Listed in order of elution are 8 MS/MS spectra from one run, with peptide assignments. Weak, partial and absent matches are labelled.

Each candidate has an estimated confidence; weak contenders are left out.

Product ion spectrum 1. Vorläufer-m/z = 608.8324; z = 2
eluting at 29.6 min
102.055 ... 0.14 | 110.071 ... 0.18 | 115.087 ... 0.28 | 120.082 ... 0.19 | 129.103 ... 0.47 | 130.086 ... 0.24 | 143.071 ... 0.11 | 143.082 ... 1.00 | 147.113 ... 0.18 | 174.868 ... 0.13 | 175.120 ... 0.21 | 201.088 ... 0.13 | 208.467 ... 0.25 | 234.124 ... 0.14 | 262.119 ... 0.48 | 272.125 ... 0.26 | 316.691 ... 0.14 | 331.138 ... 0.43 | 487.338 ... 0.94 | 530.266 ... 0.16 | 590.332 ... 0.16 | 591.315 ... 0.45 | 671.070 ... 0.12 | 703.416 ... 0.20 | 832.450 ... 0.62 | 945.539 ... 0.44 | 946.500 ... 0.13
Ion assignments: 102.055 immonium E; 115.087 a2; 129.103 y1-18; 130.086 y1-17; 143.082 b2; 147.113 y1; 201.088 int(AE); 272.125 b3; 487.338 y4; 703.416 y6; 832.450 y7; 945.539 y8
Candidate: AAELETDIRAK
Probability: 99%

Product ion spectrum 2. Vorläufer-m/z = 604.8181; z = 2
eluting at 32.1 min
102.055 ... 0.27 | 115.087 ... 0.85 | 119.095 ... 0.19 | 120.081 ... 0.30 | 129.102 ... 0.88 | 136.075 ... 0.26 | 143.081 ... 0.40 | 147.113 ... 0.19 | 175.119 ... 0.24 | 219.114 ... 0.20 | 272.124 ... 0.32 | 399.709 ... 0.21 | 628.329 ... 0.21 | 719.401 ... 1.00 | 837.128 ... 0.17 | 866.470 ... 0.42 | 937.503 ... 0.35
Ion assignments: 102.055 immonium E; 115.087 a2; 120.081 immonium F; 143.081 b2; 175.119 y1; 219.114 int(AF); 272.124 b3; 719.401 y6; 866.470 y7; 937.503 y8
Candidate: AAEAFSELSKR
Probability: 99%

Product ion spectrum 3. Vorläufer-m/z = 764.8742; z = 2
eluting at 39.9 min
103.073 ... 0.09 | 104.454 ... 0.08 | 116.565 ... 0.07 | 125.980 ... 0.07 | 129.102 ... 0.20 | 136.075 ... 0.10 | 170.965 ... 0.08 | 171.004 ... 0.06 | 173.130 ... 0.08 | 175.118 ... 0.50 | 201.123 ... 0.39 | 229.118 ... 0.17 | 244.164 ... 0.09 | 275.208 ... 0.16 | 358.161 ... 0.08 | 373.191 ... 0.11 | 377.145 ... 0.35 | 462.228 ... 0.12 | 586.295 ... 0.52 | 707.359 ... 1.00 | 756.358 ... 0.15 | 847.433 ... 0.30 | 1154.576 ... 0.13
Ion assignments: none made
Candidate: no peptide assigned

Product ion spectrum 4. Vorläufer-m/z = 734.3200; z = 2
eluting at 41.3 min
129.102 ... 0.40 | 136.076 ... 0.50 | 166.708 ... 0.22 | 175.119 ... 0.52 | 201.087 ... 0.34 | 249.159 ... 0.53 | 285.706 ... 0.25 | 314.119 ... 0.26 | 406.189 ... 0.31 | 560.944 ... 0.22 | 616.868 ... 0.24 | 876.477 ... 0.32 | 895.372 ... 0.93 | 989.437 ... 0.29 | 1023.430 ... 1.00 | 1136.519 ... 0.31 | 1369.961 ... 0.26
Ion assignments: 175.119 y1; 201.087 b2; 314.119 b3-18; 406.189 y3; 895.372 y7; 1023.430 y8; 1136.519 y9
Candidate: EAMIQC(+57.02)SLEAC(+57.02)R
Probability: 99%

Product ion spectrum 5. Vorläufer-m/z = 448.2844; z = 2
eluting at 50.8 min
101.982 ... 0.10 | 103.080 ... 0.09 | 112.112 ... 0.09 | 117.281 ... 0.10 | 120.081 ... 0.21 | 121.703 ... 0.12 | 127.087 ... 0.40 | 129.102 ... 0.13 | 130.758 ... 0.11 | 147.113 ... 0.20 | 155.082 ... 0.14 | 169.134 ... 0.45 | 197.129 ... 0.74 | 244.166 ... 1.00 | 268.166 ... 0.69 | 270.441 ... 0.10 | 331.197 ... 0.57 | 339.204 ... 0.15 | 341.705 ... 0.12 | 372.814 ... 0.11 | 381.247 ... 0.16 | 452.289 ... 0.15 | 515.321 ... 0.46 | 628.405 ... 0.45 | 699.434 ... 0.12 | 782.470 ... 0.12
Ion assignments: 129.102 y1-18; 147.113 y1; 268.166 b3; 381.247 b4; 515.321 y5; 628.405 y6
Candidate: GLPLPASLK
Probability: 70%
Could also be: GPLLPASLK (20%)
The order of two neighbouring residues is in doubt.

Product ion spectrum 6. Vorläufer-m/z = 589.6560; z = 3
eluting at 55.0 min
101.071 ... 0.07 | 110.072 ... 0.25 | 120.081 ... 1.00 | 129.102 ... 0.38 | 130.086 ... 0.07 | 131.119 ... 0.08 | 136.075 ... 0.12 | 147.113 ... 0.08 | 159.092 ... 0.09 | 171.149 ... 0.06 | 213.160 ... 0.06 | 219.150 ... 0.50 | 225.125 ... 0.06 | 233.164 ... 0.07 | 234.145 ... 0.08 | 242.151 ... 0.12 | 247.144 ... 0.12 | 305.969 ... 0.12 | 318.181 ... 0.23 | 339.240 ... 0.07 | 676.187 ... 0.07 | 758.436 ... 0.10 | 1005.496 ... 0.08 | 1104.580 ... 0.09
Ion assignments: 120.081 immonium F; 129.102 y1-18; 130.086 y1-17; 147.113 y1; 213.160 int(IV); 219.150 a2; 234.145 y2; 247.144 b2; 318.181 int(GFI); 339.240 int(PLK); 758.436 y7; 1005.496 y9; 1104.580 y10
Candidate: FVGFIVVSC(+57.02)PLKADSK
Probability: 90%

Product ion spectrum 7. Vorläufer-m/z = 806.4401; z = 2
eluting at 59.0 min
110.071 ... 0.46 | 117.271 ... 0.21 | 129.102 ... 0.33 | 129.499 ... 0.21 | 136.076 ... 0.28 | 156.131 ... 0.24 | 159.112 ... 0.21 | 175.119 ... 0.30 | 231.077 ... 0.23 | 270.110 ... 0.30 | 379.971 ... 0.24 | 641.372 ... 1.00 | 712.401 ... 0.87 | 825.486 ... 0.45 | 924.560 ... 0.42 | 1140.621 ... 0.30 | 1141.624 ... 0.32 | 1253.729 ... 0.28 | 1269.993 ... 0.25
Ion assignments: 175.119 y1; 270.110 b3-18; 641.372 y6; 712.401 y7; 825.486 y8; 924.560 y9; 1140.621 y11; 1141.624 y11 M+1; 1253.729 y12
Candidate: ESAALSEVLAGPLAQR
Probability: 90%

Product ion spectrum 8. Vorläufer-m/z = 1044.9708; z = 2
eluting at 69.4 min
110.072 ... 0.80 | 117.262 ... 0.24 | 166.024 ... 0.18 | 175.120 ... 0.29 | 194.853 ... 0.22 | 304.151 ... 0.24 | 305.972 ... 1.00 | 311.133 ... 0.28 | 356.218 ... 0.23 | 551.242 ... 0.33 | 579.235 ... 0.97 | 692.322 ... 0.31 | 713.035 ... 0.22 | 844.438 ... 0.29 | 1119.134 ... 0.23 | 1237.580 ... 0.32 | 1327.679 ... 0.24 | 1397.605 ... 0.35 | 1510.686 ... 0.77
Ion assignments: 110.072 immonium H; 175.120 y1; 311.133 b3; 579.235 b5; 692.322 b6; 1237.580 y10; 1397.605 y11; 1510.686 y12
Candidate: (-17.03)-QQAMHLC(+57.02)FENLMEGIER
Probability: 90%

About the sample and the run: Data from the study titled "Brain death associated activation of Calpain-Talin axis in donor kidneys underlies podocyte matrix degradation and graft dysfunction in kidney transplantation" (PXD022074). The sample comes from Homo sapiens. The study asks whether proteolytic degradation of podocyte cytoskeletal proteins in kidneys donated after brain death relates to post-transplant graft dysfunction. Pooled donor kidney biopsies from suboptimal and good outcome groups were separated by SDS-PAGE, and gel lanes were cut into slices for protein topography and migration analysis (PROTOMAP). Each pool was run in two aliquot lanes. Experimental condition: run type: fraction series; material: kidney cortex biopsy, pooled; fraction: gel slice 07. Protein digestion was performed with trypsin. Source instrument: Q Exactive HF.